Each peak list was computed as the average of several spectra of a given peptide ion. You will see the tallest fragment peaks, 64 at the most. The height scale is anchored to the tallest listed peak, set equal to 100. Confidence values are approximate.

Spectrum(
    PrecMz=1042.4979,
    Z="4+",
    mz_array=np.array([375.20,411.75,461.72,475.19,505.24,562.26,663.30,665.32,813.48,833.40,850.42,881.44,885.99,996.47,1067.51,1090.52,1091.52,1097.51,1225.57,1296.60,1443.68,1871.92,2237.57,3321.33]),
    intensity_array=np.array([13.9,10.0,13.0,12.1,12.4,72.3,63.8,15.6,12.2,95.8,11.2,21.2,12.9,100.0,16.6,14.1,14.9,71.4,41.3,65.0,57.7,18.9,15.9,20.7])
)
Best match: C(cam)PHPLTFDVNNTLHLDYVM(ox)AAANLFAQTYGLTGSQDR
Conf.: highly likely
Elemental formula: C183H276N50O58S2
Monoisotopic mass: 4165.9626 Da
From protein: Ubiquitin-like modifier-activating enzyme 1 (Uba1, Q02053)
Organism: Mus musculus
Annotation: internal-NLF (375.20); y4+ (505.24); y5+ (562.26); y6+ (663.30); y8+ (833.40); y9+ (996.47); b9+ (1067.51); y10+ (1097.51); y11+ (1225.57); y12+ (1296.60); y13+ (1443.68)

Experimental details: The sample under study is from Mus musculus. Ion dissociation was performed by HCD.